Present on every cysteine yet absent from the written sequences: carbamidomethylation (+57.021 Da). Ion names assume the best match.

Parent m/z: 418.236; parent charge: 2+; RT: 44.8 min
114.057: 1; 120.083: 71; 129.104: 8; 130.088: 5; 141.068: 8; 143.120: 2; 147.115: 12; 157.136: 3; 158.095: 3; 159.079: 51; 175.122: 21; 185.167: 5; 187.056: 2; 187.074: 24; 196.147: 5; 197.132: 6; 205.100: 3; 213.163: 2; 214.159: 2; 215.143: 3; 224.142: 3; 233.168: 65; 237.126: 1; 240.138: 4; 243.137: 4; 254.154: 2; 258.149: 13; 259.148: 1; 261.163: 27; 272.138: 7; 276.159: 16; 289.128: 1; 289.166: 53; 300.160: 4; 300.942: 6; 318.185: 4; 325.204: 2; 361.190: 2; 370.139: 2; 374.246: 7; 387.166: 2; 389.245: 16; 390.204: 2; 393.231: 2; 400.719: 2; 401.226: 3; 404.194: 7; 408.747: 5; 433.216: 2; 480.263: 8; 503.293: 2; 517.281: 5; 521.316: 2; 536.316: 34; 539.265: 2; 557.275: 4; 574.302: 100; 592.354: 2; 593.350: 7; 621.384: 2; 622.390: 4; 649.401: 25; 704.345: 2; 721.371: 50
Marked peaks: imm F (120.083), y1-H2O (129.104), y1-NH3 (130.088), y1 (147.115), a2 (159.079), b2 (187.074), y2-H2O (258.149), y2 (276.159), b3 (300.160), y5^2 (325.204), internal-LFL (374.246), y3 (389.245), internal-LFLE (503.293), y4 (536.316), y5 (649.401)
Suggested sequence: DALFLEK
Probability: 90%
Share of listed intensity explained: 38%
Neutral mass: 834.457 Da
Residues the ladder does not order: D1-A2
Likely also present: IFGLDNR, 2+, precursor 417.73. Ions: y1 (175.122), b2 (261.163), y2 (289.166), b3 (318.185), y3 (404.194), y4 (517.281), y5 (574.302), y6 (721.371)

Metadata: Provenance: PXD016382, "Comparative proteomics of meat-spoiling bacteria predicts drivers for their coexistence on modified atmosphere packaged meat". Experimental condition: material: bacterial cells; medium: meat simulation medium; time: exponential growth phase. Peptides were produced with trypsin as the protease. Recorded with HCD fragmentation (instrument: Q Exactive HF-X).